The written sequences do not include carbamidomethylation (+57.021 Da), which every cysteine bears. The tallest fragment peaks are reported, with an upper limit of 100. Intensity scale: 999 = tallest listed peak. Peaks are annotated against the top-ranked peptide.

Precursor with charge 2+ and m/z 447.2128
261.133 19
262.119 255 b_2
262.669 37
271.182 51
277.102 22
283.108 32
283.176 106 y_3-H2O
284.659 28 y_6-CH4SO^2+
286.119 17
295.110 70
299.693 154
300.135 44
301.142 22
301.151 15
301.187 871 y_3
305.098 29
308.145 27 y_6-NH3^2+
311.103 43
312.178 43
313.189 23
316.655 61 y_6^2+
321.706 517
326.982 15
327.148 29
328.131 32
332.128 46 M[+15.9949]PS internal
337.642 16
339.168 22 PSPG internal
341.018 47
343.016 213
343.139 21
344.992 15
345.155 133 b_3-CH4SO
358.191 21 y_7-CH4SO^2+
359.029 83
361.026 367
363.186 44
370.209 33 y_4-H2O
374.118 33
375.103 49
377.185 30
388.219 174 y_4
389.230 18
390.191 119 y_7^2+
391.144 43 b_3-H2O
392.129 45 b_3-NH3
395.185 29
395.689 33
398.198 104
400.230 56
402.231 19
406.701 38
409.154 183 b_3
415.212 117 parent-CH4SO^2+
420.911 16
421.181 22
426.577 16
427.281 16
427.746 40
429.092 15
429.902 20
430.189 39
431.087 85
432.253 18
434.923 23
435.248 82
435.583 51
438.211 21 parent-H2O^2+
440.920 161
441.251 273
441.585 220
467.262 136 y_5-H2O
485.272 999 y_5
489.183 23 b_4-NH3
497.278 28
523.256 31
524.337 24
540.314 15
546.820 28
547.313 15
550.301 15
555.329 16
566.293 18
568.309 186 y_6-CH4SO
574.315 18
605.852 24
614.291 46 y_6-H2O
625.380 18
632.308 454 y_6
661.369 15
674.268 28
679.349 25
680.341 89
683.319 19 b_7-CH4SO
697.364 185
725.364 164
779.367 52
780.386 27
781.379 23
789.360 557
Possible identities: {"NFM[+15.9949]PSPGK": 0.99}
Modifications: oxidation on M3 | Chemical formula: C39H60N10O12S | Theoretical neutral mass: 892.4113 Da | Mass error: -0.3 ppm | Intensity explained: 46% | Bonds covered: 5 of 7 | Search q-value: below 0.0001 | Precursor neutral mass: 892.411 Da

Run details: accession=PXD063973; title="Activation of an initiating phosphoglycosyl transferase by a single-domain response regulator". The sample was taken from Myxococcus xanthus DK 1622. Sample conditions: strain: DK1622 background; material: cells. Enzymatic digestion was performed using trypsin. Data were collected with HCD fragmentation on Orbitrap Exploris 480.